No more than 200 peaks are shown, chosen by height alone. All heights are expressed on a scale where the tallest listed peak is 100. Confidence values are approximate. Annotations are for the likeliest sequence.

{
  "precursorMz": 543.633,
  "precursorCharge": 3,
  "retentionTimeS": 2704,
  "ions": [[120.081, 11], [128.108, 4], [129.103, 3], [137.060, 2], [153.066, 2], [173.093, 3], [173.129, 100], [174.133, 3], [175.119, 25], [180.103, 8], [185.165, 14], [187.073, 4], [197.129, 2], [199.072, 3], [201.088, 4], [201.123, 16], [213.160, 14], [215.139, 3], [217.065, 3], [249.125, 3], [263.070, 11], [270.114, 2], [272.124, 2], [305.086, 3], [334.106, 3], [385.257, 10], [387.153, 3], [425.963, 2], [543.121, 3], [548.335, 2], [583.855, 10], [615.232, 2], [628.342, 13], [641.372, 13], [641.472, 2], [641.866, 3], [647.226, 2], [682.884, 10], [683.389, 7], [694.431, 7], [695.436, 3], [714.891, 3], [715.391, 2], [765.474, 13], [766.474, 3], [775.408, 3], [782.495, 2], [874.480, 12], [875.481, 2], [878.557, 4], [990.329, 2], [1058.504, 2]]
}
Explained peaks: internal-AE-28 at 173.09, a2 at 173.13, a2 iso1 at 174.13, y1 at 175.12, internal-DA at 187.07, internal-AE at 201.09, b2 at 201.12, internal-M[+15.9949]D at 263.07, internal-AAE at 272.12, internal-M[+15.9949]DA at 334.11, y3 at 385.26, internal-DAAE at 387.15, y10^2+ at 548.34, y11^2+ at 583.86, y12^2+ at 641.37, y13-64^2+ at 682.88, y13-64^2+ iso1 at 683.39, y6-17 at 694.43, y6-17 iso1 at 695.44, y13^2+ at 714.89, y13^2+ iso1 at 715.39, y7-17 at 765.47, y7-17 iso1 at 766.47, y7 at 782.50, y8-17 at 878.56
Possible sequences:
1) SLM[+15.9949]DAAEIAGLRPLR (prob. 99%)
Modified residues: oxidation on M3
Bond coverage: 7 of 14
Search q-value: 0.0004
Protein: Heat shock protein Hsp88 (SMACR_01721, A0A8S8ZYJ1)
Position in protein: 154-168
Taxon: Sordaria macrospora
Measured neutral mass: 1627.877 Da

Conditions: Material from Sordaria macrospora was analysed. Mycelium (liquid SWG, 4 days) or ascospores (solid SWG, 9-12 days) ground in liquid nitrogen, lysed; 12% SDS-PAGE lanes cut into 6 slices, in-gel digestion, C18 STAGE tips; nanoLC C18 on Q Exactive HF, data-dependent top-10 HCD. Sample conditions: genotype: wild type; medium: SWG medium. The digesting enzyme was trypsin. The peptide ions were fragmented by HCD; the mass spectrometer was Q Exactive HF.